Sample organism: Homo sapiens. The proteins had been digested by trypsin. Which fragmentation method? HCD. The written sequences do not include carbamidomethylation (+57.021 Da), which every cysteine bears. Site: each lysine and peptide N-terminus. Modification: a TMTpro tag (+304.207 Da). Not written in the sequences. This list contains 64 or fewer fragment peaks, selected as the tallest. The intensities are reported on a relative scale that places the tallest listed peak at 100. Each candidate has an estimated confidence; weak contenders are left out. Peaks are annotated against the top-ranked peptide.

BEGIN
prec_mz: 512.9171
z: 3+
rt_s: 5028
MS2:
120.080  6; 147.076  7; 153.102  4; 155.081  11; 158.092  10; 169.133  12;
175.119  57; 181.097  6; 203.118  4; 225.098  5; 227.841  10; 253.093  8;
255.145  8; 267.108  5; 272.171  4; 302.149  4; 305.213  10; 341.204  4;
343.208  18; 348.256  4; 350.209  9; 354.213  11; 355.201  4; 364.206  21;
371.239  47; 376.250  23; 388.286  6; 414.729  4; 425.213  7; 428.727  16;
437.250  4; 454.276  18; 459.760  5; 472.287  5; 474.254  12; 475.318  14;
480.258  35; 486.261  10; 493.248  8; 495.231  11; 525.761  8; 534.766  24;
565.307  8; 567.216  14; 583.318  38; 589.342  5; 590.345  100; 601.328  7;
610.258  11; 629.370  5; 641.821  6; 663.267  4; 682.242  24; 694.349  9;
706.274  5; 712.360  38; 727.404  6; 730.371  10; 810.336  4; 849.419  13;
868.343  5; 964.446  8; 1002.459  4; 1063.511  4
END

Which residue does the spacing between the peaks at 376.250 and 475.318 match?
The difference is 99.068, which corresponds to valine (V), residue mass 99.068.

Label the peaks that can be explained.
590.345	b3
175.119	y1
371.239	y3
712.360	y6-98
583.318	y5-98
480.258	precursor-98^3+
534.766	b7-98^2+
376.250	b1
364.206	b4^2+
454.276	y4-98
428.727	b5^2+
475.318	b2
849.419	y7-98
354.213	y3-17
305.213	cleaved tag
158.092	y1-17
493.248	b6^2+
253.093	internal DH
964.446	y8-98
425.213	y7-98^2+
727.404	b4
267.108	internal HE
225.098	internal DH-28
348.256	a1
1063.511	y9-98
355.201	b4-18^2+
810.336	y6

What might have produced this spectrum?
AVDHEET[+79.9663]PVR
Estimated probability: 99%